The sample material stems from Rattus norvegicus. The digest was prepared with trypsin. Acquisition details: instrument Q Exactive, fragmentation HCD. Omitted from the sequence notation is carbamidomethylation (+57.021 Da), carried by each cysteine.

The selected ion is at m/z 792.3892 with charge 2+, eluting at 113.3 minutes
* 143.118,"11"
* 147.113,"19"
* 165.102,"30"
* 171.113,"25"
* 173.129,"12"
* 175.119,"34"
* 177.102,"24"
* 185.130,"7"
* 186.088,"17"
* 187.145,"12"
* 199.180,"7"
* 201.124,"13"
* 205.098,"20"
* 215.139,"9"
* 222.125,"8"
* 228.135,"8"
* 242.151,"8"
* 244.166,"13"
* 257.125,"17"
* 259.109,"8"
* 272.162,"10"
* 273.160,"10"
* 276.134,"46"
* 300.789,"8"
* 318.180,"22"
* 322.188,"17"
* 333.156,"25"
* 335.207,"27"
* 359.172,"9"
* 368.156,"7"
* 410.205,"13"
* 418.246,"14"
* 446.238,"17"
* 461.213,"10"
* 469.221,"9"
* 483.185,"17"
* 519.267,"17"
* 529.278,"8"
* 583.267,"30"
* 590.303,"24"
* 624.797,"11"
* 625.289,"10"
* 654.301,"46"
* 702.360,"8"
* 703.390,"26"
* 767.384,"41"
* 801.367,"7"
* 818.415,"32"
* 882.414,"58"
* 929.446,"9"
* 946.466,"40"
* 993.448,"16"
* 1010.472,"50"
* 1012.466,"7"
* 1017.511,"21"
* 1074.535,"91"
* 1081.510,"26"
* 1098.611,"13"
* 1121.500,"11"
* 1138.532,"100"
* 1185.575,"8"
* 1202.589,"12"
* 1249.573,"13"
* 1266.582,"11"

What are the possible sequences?
LGFQGAQDLANM[Oxidation]FR
Conf.: 0.99

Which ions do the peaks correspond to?
* 1138.532 = y10
* 1074.535 = y10-CH4SO
* 882.414 = y7
* 1010.472 = y8
* 654.301 = y5
* 276.134 = FQ internal
* 767.384 = y6
* 175.119 = y1
* 818.415 = y7-CH4SO
* 583.267 = y4
* 1081.510 = y9
* 703.390 = y6-CH4SO
* 171.113 = b2
* 333.156 = GFQ internal
* 590.303 = y5-CH4SO
* 177.102 = GF-CO internal
* 318.180 = b3
* 1017.511 = y9-CH4SO
* 205.098 = GF internal
* 186.088 = QG internal
* 257.125 = QGA internal
* 446.238 = b4
* 322.188 = y2
* 519.267 = y4-CH4SO
* 993.448 = y8-NH3
* 418.246 = a4
* 1249.573 = y11-NH3
* 1202.589 = y11-CH4SO
* 624.797 = y11-H2O++
* 143.118 = a2
* 1266.582 = y11
* 1121.500 = y10-NH3
* 625.289 = y11-NH3++
* 469.221 = y3
* 702.360 = b7
* 185.130 = LA internal

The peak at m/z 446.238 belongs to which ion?
m/z 446.238 is identified as b4, representing the first 4 residues (LGFQ), charge 1+.

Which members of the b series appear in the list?
b2, b3, b4 and b7.